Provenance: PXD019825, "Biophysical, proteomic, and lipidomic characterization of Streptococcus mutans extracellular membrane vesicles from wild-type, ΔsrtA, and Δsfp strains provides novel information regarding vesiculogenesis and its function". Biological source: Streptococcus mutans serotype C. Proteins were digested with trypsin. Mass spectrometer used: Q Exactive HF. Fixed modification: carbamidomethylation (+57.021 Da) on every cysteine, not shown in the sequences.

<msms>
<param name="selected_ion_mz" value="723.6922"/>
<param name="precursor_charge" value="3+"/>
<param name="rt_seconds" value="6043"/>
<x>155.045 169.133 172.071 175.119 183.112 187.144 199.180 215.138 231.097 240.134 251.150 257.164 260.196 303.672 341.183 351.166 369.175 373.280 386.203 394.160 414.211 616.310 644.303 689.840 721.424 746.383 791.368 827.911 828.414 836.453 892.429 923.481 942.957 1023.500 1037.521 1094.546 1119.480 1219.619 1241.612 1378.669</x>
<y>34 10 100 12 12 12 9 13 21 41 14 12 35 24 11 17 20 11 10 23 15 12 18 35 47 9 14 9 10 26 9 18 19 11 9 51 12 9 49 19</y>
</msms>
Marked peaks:
- y_2, 260.196
- y_3, 373.280
- y_3++, 187.144
- y_7, 721.424
- y_8, 836.453
- y_9, 923.481
- y_10, 1037.521
- y_11, 1094.546
- y_12, 1241.612
- y_13, 1378.669
- y_13++, 689.840
- y_14++, 746.383
- y_15++, 827.911
- y_16++, 892.429
- y_17++, 942.957
- b_2, 172.071
- b_4, 386.203
- b_2-NH3, 155.045
- b_4-NH3, 369.175
- internal IT, 215.138
- internal TE, 231.097
- internal LH, 251.150
- internal TEY, 394.160
- internal YLH, 414.211
- y_15++ 13C, 828.414
Putative peptide: GNITEYLHFGNSN[+0.9840]GGSFILK (confidence 99%)
Molecular formula: C98H145N25O31 | Intensity explained: 73% | Backbone bonds with an ion: 14 of 19 | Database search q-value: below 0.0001 | Precursor neutral mass: 2168.055 Da